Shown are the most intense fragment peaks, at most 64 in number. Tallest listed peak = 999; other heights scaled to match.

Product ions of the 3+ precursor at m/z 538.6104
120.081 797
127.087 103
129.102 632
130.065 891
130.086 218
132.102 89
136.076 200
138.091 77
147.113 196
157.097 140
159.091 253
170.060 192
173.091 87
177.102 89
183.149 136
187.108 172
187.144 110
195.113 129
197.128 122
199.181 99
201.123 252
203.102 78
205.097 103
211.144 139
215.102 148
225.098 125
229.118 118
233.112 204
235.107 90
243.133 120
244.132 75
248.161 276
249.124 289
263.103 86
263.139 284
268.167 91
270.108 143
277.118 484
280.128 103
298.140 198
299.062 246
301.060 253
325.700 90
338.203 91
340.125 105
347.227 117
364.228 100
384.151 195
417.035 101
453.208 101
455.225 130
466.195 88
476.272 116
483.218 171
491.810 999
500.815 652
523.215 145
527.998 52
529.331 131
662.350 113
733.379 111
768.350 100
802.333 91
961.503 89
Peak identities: 129.10 y1-18, 130.09 y1-17, 147.11 y1, 159.09 W immonium, 187.11 a2, 215.10 b2, 248.16 y2, 298.14 b3-18, 347.23 y3, 476.27 y4, 662.35 y5, 733.38 y6, 768.35 b7, 961.50 y8
Top candidate: (ac)-ATTISHDLAWEVTK (confidence 99%)
Modified residues: acetylation on the N-terminus
Formula: C72H112N18O24
Protein: Ribosomal protein L28e (AA0117_g4169, A0A177DIL3)
Protein positions: 2-15

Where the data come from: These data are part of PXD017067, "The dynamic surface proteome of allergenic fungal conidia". The proteins underwent trypsin digestion. Mass spectrometer: Q Exactive.